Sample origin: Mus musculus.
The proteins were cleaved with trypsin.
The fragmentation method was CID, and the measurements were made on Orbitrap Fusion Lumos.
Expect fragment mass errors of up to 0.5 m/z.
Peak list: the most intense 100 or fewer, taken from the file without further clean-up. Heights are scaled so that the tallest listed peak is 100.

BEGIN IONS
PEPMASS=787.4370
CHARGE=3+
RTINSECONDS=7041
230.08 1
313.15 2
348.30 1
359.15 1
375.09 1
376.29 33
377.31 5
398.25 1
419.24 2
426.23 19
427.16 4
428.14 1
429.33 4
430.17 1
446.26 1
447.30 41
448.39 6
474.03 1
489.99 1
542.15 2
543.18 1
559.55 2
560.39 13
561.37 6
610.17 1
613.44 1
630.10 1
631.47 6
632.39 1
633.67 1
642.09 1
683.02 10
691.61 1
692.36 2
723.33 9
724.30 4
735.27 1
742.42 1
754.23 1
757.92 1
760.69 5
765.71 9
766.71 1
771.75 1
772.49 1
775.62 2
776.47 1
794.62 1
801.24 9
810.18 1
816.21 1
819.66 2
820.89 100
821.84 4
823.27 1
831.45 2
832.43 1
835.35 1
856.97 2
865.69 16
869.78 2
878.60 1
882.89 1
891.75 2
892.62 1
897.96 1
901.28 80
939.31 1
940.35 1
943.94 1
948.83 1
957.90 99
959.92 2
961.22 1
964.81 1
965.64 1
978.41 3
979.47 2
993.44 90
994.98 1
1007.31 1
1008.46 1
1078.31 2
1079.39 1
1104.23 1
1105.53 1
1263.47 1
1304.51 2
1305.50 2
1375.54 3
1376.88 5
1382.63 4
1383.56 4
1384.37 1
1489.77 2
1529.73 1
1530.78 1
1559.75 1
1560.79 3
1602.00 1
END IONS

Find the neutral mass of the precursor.
The neutral mass is 2359.289 Da, from (m/z − 1.00728) × 3.

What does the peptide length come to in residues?
A total of 18 residues.

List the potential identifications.
[+229.1629]-PVPSLPNM[+15.9949]DSVFAEAIAK[+229.1629]
Probability correct: 0.98
Alternative assignments: none

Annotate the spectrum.
376.29: y1 +K[+229.1629], 447.30: y2 +A, 560.39: y3 +I, 631.47: y4 +A, 760.69: y5 +E, 978.41: y7 +FA, 426.23: b2 +[+229.1629]-PV, 723.33: b5 +PSL, 1382.63: b11, 765.71: b12++ +F, 801.24: b13++ +A, 865.69: b14++ +E, 901.28: b15++ +A, 957.90: b16++ +I, 993.44: b17++ +A, 429.33: y2-H2O, 683.02: b11-H2O++, 377.31: y1 isotope, 427.16: b2 isotope, 430.17: y2-H2O isotope, 448.39: y2 isotope, 561.37: y3 isotope, 632.39: y4 isotope, 724.30: b5 isotope, 979.47: y7 isotope

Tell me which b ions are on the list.
b2, b5, b11, b12, b13, b14, b15, b16 and b17.

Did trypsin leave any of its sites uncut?
Missed cleavages: none.

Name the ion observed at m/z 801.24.
Ion: b13++. m/z: 801.24. Corresponds to the first 13 residues (PVPSLPNMDSVFA), charge 2+.

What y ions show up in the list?
y1, y2, y3, y4, y5 and y7.